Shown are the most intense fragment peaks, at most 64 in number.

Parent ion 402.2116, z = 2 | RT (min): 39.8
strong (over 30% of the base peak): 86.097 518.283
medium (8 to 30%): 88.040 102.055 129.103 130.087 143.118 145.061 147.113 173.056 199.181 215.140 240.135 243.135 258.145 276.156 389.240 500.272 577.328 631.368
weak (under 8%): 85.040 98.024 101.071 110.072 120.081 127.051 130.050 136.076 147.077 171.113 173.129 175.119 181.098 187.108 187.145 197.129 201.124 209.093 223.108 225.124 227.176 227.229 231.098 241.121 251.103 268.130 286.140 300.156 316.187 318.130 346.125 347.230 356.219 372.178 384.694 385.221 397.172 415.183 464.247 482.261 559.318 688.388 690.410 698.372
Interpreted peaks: 147.113 y1 +K; 276.156 y2 +E; 389.240 y3 +I; 518.283 y4 +E; 631.368 y5 +L; 316.187 y5 2+; 688.388 y6 +G; 173.056 b2 +DG; 286.140 b3 +L; 415.183 b4 +E; 129.103 y1-H2O; 130.087 y1-NH3; 500.272 y4-H2O; 268.130 b3-H2O; 397.172 b4-H2O; 88.040 a1; 145.061 a2; 258.145 a3; 143.118 int(GL-CO); 171.113 int(GL); 215.140 int(LE-CO); 225.124 int(LE-H2O); 243.135 int(LE); 300.156 int(GLE); 356.219 int(LEI); 372.178 int(EIE); 86.097 immonium L/I; 102.055 immonium E
What it could be:
* DGLEIEK	almost certain
Chemical formula: C34H58N8O14 | Intensity explained: 75% | Backbone bonds with an ion: 6 of 6 | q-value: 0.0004 | Protein match: Translationally-controlled tumor protein homolog (tpt1, Q9DGK4) | Species: Danio rerio | Measured neutral mass: 802.409 Da

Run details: Sample origin: Danio rerio. Peptides were produced with trypsin as the protease. Fragmentation by HCD.